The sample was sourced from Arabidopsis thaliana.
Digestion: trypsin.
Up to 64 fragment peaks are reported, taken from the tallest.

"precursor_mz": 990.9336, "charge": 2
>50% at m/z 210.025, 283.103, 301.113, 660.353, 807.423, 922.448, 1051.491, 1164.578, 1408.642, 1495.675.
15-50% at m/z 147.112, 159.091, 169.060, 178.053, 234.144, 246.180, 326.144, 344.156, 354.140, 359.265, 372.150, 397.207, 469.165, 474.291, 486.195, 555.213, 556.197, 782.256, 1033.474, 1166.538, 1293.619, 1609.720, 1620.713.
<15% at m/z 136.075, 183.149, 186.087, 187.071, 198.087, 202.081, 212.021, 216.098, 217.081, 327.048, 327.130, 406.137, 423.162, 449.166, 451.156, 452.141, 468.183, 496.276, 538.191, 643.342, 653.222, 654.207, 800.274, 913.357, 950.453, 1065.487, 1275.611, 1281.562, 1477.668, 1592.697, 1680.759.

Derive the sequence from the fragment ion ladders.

For precursor m/z 990.9336 and charge 2+: neutral mass 1979.853 Da.

From a start of water plus a proton (19.018), the y ions read from the C-terminal end:
y1 147.112: +128.094 = K
y2 246.180: +99.068 = V
y3 359.265: +113.085 = L/I
y4 474.291: +115.026 = D
y ion 660.353: +186.062 = a gap (could be W, or A + D, or E + G, in either order)
y ion 807.423: +147.070 = F
y ion 922.448: +115.025 = D
y ion 1051.491: +129.043 = E
y ion 1164.578: +113.087 = L/I
y ion 1293.619: +129.041 = E
y ion 1408.642: +115.023 = D
y ion 1495.675: +87.033 = S
y ion 1609.720: +114.045 = N
y ion 1680.759: +71.039 = A
Subtract the last y ion from the whole peptide (MH+): 300.10 = an unresolved gap

b series, read from the N-terminus, starting from a proton (1.007):
b ion 187.071: +186.064 = a gap (could be W, or A + D, or E + G, in either order)
b ion 301.113: +114.042 = N
b ion 372.150: +71.037 = A
b ion 486.195: +114.045 = N

Result: [186.064 Da]NANSDELEDF[186.062 Da]DLVK, incomplete where a mass is shown. I and L are not distinguished.

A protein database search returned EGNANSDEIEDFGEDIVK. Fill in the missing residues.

- EG: calculated 186.064, observed 186.064
- GE: calculated 186.064, observed 186.062
Peptide mass: 1979.860 Da (calculated).

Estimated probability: 99%
Assigned peaks: 147.112 [y1], 169.060 [b2-H2O], 186.087 [internal NA], 187.071 [b2], 202.081 [internal NS], 246.180 [y2], 283.103 [b3-H2O], 301.113 [b3], 344.156 [a4], 354.140 [b4-H2O], 359.265 [y3], 372.150 [b4], 449.166 [internal EDFG], 468.183 [b5-H2O], 469.165 [b5-NH3], 474.291 [y4], 486.195 [b5], 555.213 [b6-H2O], 556.197 [b6-NH3], 660.353 [y6], 800.274 [b8-NH3], 807.423 [y7], 913.357 [b9-NH3], 922.448 [y8], 1033.474 [y9-H2O], 1051.491 [y9], 1164.578 [y10], 1275.611 [y11-H2O], 1293.619 [y11], 1408.642 [y12], 1477.668 [y13-H2O], 1495.675 [y13], 1592.697 [y14-NH3], 1609.720 [y14], 1680.759 [y15]